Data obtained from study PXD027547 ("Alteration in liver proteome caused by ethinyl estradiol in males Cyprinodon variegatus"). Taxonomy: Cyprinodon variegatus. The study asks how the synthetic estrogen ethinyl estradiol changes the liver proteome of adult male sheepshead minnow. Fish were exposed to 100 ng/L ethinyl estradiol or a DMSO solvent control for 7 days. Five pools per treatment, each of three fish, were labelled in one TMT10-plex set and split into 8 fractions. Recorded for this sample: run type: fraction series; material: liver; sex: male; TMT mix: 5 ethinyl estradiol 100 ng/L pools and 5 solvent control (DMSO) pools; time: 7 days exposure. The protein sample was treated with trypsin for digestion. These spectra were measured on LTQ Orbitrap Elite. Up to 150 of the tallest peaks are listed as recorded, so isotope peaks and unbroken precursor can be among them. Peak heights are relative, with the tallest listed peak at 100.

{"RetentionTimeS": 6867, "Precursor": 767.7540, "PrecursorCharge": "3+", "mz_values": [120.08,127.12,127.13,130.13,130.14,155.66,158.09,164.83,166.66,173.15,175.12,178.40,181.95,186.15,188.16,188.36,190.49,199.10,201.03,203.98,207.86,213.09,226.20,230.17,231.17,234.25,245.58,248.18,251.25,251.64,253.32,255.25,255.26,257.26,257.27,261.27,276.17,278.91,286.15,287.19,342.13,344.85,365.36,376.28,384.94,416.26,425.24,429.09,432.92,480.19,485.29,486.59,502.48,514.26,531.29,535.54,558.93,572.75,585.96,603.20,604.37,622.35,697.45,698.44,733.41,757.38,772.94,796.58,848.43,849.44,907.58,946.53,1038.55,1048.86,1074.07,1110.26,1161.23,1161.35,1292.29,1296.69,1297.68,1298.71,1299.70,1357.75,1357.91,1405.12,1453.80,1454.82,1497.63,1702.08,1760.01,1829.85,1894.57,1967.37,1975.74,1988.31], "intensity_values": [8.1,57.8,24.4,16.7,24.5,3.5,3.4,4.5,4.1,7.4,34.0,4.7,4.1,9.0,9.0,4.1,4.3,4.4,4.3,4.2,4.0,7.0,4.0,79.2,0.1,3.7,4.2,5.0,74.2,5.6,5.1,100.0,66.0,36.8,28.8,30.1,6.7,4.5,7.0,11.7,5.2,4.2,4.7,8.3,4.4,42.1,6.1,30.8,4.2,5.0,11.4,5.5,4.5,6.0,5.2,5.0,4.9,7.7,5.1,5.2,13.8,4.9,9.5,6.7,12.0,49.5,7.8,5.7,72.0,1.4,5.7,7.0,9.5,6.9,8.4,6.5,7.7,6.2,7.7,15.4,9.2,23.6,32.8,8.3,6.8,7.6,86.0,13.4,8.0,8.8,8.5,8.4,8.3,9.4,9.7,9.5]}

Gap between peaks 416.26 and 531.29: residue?
A difference of 115.03 is observed; it matches aspartate (D), residue mass 115.03.

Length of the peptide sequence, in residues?
16 residues in total.

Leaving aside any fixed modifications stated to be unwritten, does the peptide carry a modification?
Yes. To report: a TMT 6/10/11-plex tag on the N-terminus and a TMT 6/10/11-plex tag on K9.

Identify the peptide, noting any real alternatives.
#1 [TMT6plex]-GPTFTDPLK[TMT6plex]EPEDLQR: secure, 99%

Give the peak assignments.
120.08 [Imm-F]; 127.12 [tag reporter]; 127.13 [tag reporter]; 130.13 [tag reporter]; 130.14 [tag reporter]; 158.09 [y1-NH3]; 175.12 [y1]; 230.17 [intact tag]; 231.17 [intact tag iso1]; 286.15 [y2-NH3]; 287.19 [b1]; 342.13 [PED internal]; 416.26 [y3]; 485.29 [b3]; 514.26 [y4-NH3]; 531.29 [y4]; 622.35 [y8^2]; 697.45 [PLK[TMT6plex]E internal]; 733.41 [b5]; 757.38 [y6]; 772.94 [b10^2]; 848.43 [b6]; 849.44 [b6 iso1]

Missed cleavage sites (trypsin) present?
The number of missed sites is 1: after K9.